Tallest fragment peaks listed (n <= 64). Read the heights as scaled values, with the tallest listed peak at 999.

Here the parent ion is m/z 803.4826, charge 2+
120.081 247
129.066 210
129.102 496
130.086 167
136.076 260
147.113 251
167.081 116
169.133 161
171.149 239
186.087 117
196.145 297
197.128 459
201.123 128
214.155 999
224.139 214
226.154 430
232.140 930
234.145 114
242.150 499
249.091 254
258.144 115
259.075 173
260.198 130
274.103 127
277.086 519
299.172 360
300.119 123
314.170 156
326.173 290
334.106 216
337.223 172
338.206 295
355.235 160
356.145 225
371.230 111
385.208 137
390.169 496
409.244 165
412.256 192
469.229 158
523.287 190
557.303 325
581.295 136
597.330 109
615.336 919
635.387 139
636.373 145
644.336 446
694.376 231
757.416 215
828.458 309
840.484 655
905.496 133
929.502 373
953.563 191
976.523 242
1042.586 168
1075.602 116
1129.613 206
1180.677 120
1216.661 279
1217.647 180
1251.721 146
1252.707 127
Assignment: QILANILPKPEELK (0.99)
Mods: none
Formula: C74H128N18O21
Monoisotopic mass: 1604.9501 Da
Error: +0.3 ppm
Explained intensity: 45%
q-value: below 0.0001
Protein match: Thioredoxin (PMI2169, B4F1N7)
Neutral mass: 1604.951 Da
Residues whose order the peaks leave open: Q1-I2, N5-I6, P8-K9, P10-E12
What each peak is: 147.113 y1 | 260.198 y2 | 615.336 y5 | 840.484 y7 | 953.563 y8 | 1180.677 y10 | 1251.721 y11 | 242.150 b2 | 355.235 b3 | 129.102 y1-H2O | 130.086 y1-NH3 | 371.230 y3-H2O | 597.330 y5-H2O | 224.139 b2-H2O | 337.223 b3-H2O | 338.206 b3-NH3 | 409.244 b4-NH3 | 523.287 b5-NH3 | 635.387 b6-H2O | 636.373 b6-NH3 | 214.155 a2 | 299.172 internal LAN | 356.145 internal PEE | 412.256 internal ILAN | 469.229 internal PEEL | 581.295 internal PKPEE | 694.376 internal PKPEEL
Apparently also in the isolation window: VVDAM(+15.99)VASITESLQK, 2+, precursor 803.92. Ions: 314.170 b3 | 385.208 b4 | 905.496 y8 | 1075.602 y10

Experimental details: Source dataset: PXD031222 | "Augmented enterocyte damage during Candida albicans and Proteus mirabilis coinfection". Species in the dataset: Candida albicans and Proteus mirabilis HI4320. Sample details: strain: HI4320; medium: KBM cell culture medium; treatment: none (unconditioned medium); time: 5 h. The enzyme used for digestion was trypsin. The instrument in this experiment was Q Exactive HF.